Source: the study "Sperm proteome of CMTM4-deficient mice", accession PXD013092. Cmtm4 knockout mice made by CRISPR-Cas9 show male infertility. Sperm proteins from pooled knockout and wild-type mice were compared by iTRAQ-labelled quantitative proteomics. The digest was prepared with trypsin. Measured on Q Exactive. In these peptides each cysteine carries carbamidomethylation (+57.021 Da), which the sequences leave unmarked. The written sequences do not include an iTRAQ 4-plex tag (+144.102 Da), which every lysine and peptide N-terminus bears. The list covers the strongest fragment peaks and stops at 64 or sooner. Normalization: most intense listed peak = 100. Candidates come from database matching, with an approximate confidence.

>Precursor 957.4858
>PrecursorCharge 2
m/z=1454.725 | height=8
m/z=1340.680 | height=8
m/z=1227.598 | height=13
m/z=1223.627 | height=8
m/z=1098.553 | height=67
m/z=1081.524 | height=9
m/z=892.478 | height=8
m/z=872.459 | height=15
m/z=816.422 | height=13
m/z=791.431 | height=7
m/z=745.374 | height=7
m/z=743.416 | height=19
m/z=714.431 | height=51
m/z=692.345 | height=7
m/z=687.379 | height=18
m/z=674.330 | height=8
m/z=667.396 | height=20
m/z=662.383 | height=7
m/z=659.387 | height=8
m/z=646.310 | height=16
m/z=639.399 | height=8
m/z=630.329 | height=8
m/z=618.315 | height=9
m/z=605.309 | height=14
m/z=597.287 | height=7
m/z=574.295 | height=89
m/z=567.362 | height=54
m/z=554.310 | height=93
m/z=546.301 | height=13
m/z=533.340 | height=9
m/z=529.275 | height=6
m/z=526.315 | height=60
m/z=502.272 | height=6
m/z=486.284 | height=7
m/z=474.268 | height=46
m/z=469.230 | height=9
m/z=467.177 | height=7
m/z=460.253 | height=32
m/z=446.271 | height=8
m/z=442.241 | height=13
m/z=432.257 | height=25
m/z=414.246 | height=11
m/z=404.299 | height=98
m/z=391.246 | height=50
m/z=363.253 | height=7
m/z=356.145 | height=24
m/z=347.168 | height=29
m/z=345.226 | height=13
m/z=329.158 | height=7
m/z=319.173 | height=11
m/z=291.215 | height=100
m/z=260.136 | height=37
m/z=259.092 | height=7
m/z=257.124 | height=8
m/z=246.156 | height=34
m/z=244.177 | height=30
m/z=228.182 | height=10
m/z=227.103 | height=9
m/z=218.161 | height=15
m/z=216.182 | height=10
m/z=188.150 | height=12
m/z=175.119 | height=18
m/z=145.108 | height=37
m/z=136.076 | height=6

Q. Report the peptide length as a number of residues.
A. It has 15 residues.

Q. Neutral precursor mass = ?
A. With 1.00728 as the proton mass, (m/z − 1.00728) × 2 = 1912.957 Da.

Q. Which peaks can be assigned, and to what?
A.
175.119  y1 +R
246.156  y2 +A
502.272  y4 +QQ
630.329  y5 +Q
743.416  y6 +I
872.459  y7 +E
1098.553  y9 +PE
1227.598  y10 +E
1340.680  y11 +L
1454.725  y12 +N
260.136  b1 +D
347.168  b2 +S
460.253  b3 +L
574.295  b4 +N
687.379  b5 +L
816.422  b6 +E
1081.524  y9-NH3
329.158  b2-H2O
442.241  b3-H2O
319.173  a2
432.257  a3
546.301  a4
659.387  a5
356.145  internal EPE
469.230  internal LEPE
597.287  internal PEEIQ
145.108  cleaved tag

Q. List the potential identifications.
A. DSLNLEPEEIQQQAR - firm, 99%

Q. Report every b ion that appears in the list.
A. b1, b2, b3, b4, b5 and b6.

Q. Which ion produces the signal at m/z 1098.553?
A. m/z 1098.553 is due to y9, that is, the last 9 residues (PEEIQQQAR), charge 1+.

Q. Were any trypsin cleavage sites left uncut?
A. None were missed.

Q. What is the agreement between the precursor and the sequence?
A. With a calculated m/z of 957.4879, the error comes to -2.2 ppm.